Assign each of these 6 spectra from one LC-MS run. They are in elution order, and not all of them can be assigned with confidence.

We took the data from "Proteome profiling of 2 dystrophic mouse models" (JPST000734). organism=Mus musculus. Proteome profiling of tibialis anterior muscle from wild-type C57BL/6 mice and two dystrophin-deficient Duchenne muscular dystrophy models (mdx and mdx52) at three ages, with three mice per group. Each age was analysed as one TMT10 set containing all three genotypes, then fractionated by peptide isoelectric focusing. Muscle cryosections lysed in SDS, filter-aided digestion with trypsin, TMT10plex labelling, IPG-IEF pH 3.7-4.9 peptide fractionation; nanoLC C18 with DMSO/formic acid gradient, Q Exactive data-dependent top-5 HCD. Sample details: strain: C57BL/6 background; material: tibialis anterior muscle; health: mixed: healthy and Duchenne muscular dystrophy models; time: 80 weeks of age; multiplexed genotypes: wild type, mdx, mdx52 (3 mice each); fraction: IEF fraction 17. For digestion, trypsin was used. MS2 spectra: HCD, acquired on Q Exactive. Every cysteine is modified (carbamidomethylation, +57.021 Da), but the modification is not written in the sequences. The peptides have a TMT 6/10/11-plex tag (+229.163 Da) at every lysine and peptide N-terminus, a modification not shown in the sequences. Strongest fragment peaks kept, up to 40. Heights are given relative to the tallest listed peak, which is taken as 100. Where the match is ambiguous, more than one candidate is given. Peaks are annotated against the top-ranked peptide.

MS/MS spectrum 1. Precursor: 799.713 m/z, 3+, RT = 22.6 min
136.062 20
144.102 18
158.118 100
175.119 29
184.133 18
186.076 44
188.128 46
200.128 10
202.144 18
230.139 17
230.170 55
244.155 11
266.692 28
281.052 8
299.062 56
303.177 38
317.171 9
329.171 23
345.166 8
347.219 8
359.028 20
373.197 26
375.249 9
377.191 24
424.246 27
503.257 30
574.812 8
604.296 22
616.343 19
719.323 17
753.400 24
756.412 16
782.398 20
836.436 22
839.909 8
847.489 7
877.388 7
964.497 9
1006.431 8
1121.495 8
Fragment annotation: 175.119 y1 +R | 266.692 y2^2+ +K | 847.489 y5 +GEE | 424.246 y5^2+ | 574.812 y8^2+ +TAE | 839.909 y13^2+ | 604.296 b3 +MQN[Deamidated] | 719.323 b4 +D | 877.388 b6 +SA | 1006.431 b7 +E | 230.170 cleaved tag
Potential peptides:
* MQN[Deamidated]DSAENETAEGEEKR - 0.80
* MQ[Deamidated]NDSAENETAEGEEKR - 0.15
The site of the modification is ambiguous.
Source protein: Caldesmon 1 (Cald1, E9QA15)
Protein's organism: Mus musculus

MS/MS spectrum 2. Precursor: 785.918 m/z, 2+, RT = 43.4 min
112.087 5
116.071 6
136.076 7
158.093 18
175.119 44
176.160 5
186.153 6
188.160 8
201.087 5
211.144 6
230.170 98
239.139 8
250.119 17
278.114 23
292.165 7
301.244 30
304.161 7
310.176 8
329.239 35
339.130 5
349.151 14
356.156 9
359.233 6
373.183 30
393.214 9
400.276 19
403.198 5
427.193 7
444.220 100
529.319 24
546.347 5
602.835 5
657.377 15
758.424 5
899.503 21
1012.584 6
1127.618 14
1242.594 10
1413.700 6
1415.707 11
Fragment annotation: 175.119 y1 +R | 304.161 y2 +E | 373.183 y3 +S[Dehydrated] | 444.220 y4 +A | 393.214 y7^2+ +LLD | 1242.594 y11 | 329.239 b1 +V | 400.276 b2 +A | 529.319 b3 +E | 657.377 b4 +Q | 899.503 b6 +EL | 1012.584 b7 +L | 1127.618 b8 +D | 158.093 y1-17 | 356.156 y3-17 | 427.193 y4-17 | 301.244 a1 | 201.087 int. AE | 112.087 R-17 immonium | 230.170 cleaved tag
Potential peptides:
* VAEQELLDAS[Dehydrated]ER - 0.85
Source protein: Myosin-4 (Myh4, Q5SX39)
Protein's organism: Mus musculus

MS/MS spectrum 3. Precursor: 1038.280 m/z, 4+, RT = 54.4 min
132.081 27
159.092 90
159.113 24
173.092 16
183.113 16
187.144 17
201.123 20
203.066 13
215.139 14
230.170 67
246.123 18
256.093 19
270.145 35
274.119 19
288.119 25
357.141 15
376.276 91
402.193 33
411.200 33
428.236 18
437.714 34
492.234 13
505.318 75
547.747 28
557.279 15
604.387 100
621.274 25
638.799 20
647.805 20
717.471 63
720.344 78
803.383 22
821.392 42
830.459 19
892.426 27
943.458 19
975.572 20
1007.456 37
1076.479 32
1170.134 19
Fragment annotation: 376.276 y1 +K | 505.318 y2 +E | 604.387 y3 +V | 717.471 y4 +I | 1170.134 y17^2+ | 492.234 b2 +M[Oxidation]D | 621.274 b3 +E | 720.344 b4 +V | 821.392 b5 +T | 892.426 b6 +A | 1007.456 b7 +D | 428.236 b2-64 | 557.279 b3-64 | 803.383 b5-18 | 943.458 b7-64 | 1076.479 b8-18 | 173.092 int. TA | 183.113 int. VT-18 | 187.144 int. TL-28 | 201.123 int. VT | 203.066 int. DS | 215.139 int. TL | 246.123 int. SW-28 | 274.119 int. SW | 288.119 int. TAD | 830.459 int. PPKYD | 159.092 W immonium | 230.170 cleaved tag
Potential peptides:
* M[Oxidation]DEVTADSVTLSWEPPKYDGGSSINNYIVEK as its M+2 isotope - 0.85
Source protein: Titin (Ttn, A2ASS6)
Protein's organism: Mus musculus

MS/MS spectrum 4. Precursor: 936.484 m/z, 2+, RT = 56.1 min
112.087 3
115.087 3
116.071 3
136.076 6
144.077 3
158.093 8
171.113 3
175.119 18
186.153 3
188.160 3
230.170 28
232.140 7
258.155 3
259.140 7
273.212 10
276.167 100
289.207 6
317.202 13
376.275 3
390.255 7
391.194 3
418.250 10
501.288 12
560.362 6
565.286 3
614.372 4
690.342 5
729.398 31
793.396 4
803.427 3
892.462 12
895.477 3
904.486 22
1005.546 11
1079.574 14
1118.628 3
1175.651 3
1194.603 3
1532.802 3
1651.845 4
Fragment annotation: 175.119 y1 +R | 276.167 y2 +T | 391.194 y3 +D | 690.342 y6 +GLE | 803.427 y7 +L | 1079.574 y9 +YL | 1194.603 y10 +N[Deamidated] | 317.202 b1 +S | 418.250 b2 +T | 565.286 b3 +M[Oxidation] | 793.396 b5 +IN[Deamidated] | 158.093 y1-17 | 258.155 y2-18 | 259.140 y2-17 | 501.288 b3-64 | 614.372 b4-64 | 729.398 b5-64 | 892.462 b6-64 | 1005.546 b7-64 | 1118.628 b8-64 | 1175.651 b9-64 | 1532.802 b12-64 | 289.207 a1 | 390.255 a2 | 904.486 p-64^2+ | 171.113 int. LG | 112.087 R-17 immonium | 136.076 Y immonium | 230.170 cleaved tag
Potential peptides:
* STM[Oxidation]IN[Deamidated]YLLGLEDTR - 0.99
Source protein: Sarcalumenin (Srl, Q7TQ48)
Protein's organism: Mus musculus

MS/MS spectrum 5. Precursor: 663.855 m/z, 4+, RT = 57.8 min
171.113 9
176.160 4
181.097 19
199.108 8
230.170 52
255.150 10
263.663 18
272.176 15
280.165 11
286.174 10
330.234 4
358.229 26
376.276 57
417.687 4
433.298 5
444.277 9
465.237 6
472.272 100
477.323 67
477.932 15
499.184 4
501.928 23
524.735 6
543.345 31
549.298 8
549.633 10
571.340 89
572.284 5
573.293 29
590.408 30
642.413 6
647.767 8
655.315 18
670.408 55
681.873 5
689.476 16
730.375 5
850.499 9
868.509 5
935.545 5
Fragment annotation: 376.276 y1 +K | 477.323 y2 +T | 590.408 y3 +L | 689.476 y4 +V | 935.545 y6 +MD | 358.229 b1 +Q | 472.272 b2 +N | 571.340 b3 +V | 670.408 b4 +V | 868.509 b6 +PT | 850.499 b6-18 | 330.234 a1 | 444.277 a2 | 543.345 a3 | 642.413 a4 | 171.113 int. VA | 181.097 int. PT-18 | 199.108 int. PT | 230.170 cleaved tag
Potential peptides:
* QNVVPTVVAVGGDVDMDVLTK, carrying a calcium ion in place of two protons (+37.947 Da) at an undetermined site - 0.90
Source protein: Collagen alpha-2(VI) chain (Col6a2, Q02788)
Protein's organism: Mus musculus

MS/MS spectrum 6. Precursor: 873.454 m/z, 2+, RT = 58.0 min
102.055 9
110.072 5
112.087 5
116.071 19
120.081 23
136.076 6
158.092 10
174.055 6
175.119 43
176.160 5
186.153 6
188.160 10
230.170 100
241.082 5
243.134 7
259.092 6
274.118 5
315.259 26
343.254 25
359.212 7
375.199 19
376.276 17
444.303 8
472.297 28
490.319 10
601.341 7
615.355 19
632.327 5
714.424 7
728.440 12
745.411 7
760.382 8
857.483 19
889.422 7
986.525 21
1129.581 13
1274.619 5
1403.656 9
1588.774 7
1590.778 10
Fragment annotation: 175.119 y1 +R | 375.199 y3 +AE | 760.382 y6 +E[Methyl]IE | 889.422 y7 +E | 1274.619 y10 +E[Methyl]LE | 1403.656 y11 +E | 343.254 b1 +I | 472.297 b2 +E | 615.355 b3 +E[Methyl] | 728.440 b4 +L | 857.483 b5 +E | 986.525 b6 +E | 1129.581 b7 +E[Methyl] | 158.092 y1-17 | 315.259 a1 | 444.303 a2 | 241.082 int. EE-18 | 243.134 int. LE | 259.092 int. EE | 102.055 E immonium | 112.087 R-17 immonium | 230.170 cleaved tag
Potential peptides:
* IEE[Methyl]LEEE[Methyl]IEAER - 0.40
* IEE[Methyl]LEEE[Methyl]LEAER - 0.40
* IEELE[Methyl]EE[Methyl]IEAER - 0.10